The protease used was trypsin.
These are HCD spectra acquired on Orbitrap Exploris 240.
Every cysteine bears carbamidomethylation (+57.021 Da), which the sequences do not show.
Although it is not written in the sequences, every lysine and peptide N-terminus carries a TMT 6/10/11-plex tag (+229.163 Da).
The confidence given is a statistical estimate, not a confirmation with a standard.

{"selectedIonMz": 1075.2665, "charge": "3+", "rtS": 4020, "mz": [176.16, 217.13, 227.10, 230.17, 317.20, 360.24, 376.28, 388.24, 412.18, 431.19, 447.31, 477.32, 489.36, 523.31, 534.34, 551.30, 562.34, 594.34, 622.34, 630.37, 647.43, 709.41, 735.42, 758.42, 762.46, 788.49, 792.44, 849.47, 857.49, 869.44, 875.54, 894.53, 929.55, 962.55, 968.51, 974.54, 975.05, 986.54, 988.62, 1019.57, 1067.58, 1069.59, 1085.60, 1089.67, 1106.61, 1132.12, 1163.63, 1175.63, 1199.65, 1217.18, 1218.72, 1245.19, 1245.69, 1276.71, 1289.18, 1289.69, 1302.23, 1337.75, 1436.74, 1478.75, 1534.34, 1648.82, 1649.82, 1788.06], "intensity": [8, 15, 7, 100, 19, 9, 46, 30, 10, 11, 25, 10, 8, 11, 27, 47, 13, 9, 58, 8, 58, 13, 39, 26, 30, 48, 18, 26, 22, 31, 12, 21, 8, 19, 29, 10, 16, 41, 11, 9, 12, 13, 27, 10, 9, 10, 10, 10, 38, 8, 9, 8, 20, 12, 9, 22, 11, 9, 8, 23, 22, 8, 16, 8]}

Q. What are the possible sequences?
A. SAYALGGLGSGICPN[Deamidated]KETLIDLGTK
Assignment confidence: firm, 99%

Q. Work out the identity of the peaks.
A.
| m/z | ion |
|---|---|
| 376.28 | y1 |
| 477.32 | y2 |
| 534.34 | y3 |
| 647.43 | y4 |
| 762.46 | y5 |
| 875.54 | y6 |
| 988.62 | y7 |
| 1089.67 | y8 |
| 1218.72 | y9 |
| 788.49 | y10^2 |
| 1788.06 | y12 |
| 894.53 | y12^2 |
| 974.54 | y13^2 |
| 1245.19 | y20^2 |
| 317.20 | b1 |
| 388.24 | b2 |
| 551.30 | b3 |
| 622.34 | b4 |
| 735.42 | b5 |
| 792.44 | b6 |
| 849.47 | b7 |
| 962.55 | b8 |
| 1019.57 | b9 |
| 1106.61 | b10 |
| 1163.63 | b11 |
| 1276.71 | b12 |
| 1436.74 | b13 |
| 1648.82 | b15 |
| 1289.18 | b21^2 |
| 360.24 | a2 |
| 523.31 | a3 |
| 594.34 | a4 |
| 1069.59 | precursor-17^3 |
| 230.17 | cleaved tag |
| 975.05 | y13^2+i |
| 1245.69 | y20^2+i |
| 1289.69 | b21^2+i |